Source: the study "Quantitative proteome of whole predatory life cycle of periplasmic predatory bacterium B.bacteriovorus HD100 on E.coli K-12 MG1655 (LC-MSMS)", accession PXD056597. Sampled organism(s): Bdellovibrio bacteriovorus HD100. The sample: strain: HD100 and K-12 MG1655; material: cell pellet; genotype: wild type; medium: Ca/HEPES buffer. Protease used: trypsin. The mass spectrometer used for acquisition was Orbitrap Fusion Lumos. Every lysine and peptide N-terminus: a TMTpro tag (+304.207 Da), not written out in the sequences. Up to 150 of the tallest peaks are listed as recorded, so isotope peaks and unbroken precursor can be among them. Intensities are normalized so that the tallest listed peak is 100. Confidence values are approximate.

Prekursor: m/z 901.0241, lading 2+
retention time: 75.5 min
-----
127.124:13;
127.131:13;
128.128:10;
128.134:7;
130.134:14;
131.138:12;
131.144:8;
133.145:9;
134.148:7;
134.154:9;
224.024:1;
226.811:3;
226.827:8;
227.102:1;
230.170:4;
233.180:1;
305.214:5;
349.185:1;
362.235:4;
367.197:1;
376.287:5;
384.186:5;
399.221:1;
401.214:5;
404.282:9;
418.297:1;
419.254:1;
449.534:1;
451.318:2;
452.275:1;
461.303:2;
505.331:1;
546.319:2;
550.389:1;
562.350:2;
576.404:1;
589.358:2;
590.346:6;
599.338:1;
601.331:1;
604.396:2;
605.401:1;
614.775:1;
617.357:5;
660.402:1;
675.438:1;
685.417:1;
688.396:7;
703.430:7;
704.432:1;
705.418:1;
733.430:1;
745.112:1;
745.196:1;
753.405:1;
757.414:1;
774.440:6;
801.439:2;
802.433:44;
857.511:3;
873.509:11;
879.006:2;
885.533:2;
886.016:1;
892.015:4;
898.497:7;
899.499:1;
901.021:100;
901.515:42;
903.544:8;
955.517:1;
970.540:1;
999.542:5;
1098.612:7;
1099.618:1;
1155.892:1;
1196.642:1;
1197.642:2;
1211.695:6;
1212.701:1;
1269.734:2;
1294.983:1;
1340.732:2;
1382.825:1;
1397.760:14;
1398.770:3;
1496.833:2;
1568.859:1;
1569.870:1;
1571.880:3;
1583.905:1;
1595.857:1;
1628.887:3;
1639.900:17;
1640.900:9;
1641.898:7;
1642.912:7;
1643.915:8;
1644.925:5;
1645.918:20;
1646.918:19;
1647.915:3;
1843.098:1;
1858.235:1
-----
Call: VGEIVTPISSIPER (99%)
Elemental formula: C74[13C]7H138N18[15N]2O25; Theoretical neutral mass: 1800.0318 Da; Precursor mass error: +1.1 ppm; Intensity explained: 60%; From protein: Mg2+ and Co2+ transporter (corB, Q6MP82); Protein's organism: Bdellovibrio bacteriovorus; Observed mass: 1800.034 Da; Order not shown by the fragments: I8-S9, S10-I11, P12-R14
Peaks accounted for: 401.214 is y3; 601.331 is y5; 801.439 is y7; 898.497 is y8; 999.542 is y9; 1098.612 is y10; 1211.695 is y11; 1340.732 is y12; 1397.760 is y13; 404.282 is b1; 461.303 is b2; 590.346 is b3; 703.430 is b4; 903.544 is b6; 384.186 is y3-NH3; 685.417 is b4-H2O; 885.533 is b6-H2O; 1269.734 is b10-H2O; 1382.825 is b11-H2O; 376.287 is a1; 562.350 is a3; 675.438 is a4; 892.015 is precursor-H2O++; 901.021 is precursor++; 399.221 is int GEIV; 305.214 is whole tag; 127.124 is reporter; 127.131 is reporter; 128.128 is reporter; 128.134 is reporter; 130.134 is reporter; 131.138 is reporter; 131.144 is reporter; 133.145 is reporter; 134.148 is reporter; 134.154 is reporter; 704.432 is b4 isotope; 899.499 is y8 isotope; 901.515 is precursor++ isotope; 1099.618 is y10 isotope; 1212.701 is y11 isotope; 1398.770 is y13 isotope